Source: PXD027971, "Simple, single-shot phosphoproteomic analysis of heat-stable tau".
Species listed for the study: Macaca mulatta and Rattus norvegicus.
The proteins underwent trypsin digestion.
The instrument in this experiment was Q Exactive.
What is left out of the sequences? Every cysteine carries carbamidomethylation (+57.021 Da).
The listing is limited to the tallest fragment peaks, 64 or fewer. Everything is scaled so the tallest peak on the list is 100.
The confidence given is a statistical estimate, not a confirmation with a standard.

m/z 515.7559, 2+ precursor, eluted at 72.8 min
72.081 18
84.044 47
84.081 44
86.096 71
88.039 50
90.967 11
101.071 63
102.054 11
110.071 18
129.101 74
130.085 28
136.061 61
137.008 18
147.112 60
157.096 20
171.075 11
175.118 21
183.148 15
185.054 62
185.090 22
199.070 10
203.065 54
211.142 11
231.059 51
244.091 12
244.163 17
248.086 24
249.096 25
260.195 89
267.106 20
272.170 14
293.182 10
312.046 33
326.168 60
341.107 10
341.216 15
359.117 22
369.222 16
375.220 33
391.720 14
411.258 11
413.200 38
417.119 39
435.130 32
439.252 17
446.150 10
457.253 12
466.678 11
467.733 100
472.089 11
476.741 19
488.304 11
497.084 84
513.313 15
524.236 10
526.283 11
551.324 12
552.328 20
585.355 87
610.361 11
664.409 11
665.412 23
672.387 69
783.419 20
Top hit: DDQSPLDIK
Conf.: confident
Molecular formula: C43H71N11O18 | Calculated mass: 1029.4979 Da | Precursor error: -0.6 ppm | Bond coverage: 7 of 8 | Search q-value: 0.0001 | Protein: Microtubule-associated protein 2 (Map2, P15146) | Protein positions: 1048-1056 | Observed mass: 1029.497 Da
Peaks accounted for:
- 84.044: immonium Q-NH3
- 84.081: immonium K-NH3
- 86.096: immonium L/I
- 88.039: a1
- 101.071: immonium Q
- 129.101: y1-H2O
- 130.085: y1-NH3
- 147.112: y1
- 203.065: a2
- 231.059: b2
- 260.195: y2
- 293.182: y5++
- 326.168: int PLD
- 341.107: b3-H2O
- 359.117: b3
- 375.220: y3
- 391.720: y7-H2O++
- 413.200: int SPLD
- 439.252: int PLDI
- 446.150: b4
- 488.304: y4
- 585.355: y5
- 672.387: y6
- 783.419: y7-NH3